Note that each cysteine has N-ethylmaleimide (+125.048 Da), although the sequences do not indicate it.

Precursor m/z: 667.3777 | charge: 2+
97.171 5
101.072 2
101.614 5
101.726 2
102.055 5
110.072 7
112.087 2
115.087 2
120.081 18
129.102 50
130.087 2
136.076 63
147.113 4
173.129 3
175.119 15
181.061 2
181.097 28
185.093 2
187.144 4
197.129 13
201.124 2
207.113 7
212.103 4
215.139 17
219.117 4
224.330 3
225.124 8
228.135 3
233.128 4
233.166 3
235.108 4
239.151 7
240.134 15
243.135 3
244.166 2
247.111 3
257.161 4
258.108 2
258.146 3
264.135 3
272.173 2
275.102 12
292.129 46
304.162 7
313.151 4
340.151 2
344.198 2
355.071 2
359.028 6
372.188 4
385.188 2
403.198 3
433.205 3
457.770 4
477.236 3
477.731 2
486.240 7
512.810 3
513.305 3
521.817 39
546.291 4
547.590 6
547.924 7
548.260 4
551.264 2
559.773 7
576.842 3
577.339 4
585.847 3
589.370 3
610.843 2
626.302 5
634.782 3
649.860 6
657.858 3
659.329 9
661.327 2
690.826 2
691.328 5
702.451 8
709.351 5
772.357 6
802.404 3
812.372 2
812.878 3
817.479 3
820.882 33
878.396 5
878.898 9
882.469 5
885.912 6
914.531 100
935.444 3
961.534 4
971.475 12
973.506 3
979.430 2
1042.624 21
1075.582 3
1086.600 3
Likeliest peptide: YQKPDLTSIIR
Conf.: almost certain, 99%
PTMs: none; Chemical formula: C60H100N16O18; Calculated mass: 1332.7402 Da; Precursor error: +0.5 ppm; Source protein: DNA-directed RNA polymerase I subunit RPA1 (RpI1, P91875); Observed mass: 1332.741 Da
Identified fragments: 175.119: y(1), 589.370: y(5), 702.451: y(6), 817.479: y(7), 914.531: y(8), 457.770: y(8)²⁺, 1042.624: y(9), 521.817: y(9)²⁺, 585.847: y(10)²⁺, 292.129: b(2), 512.810: y(9)-H2O²⁺, 513.305: y(9)-NH3²⁺, 576.842: y(10)-H2O²⁺, 577.339: y(10)-NH3²⁺, 275.102: b(2)-NH3, 403.198: b(3)-NH3, 264.135: a(2), 173.129: int(SI-CO), 187.144: int(LT-CO), 197.129: int(LT-H2O), 201.124: int(SI), 215.139: int(LT), 257.161: int(QK), 101.072: imm Q, 112.087: imm R-NH3, 136.076: imm Y

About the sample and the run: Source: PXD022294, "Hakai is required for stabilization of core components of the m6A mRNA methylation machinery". Derived from Drosophila melanogaster. Experimental condition: strain: S2R+; material: cells; genotype: control knockdown (lacZ dsRNA). The proteins underwent trypsin digestion. The instrument was Q Exactive Plus, and the fragmentation method was HCD.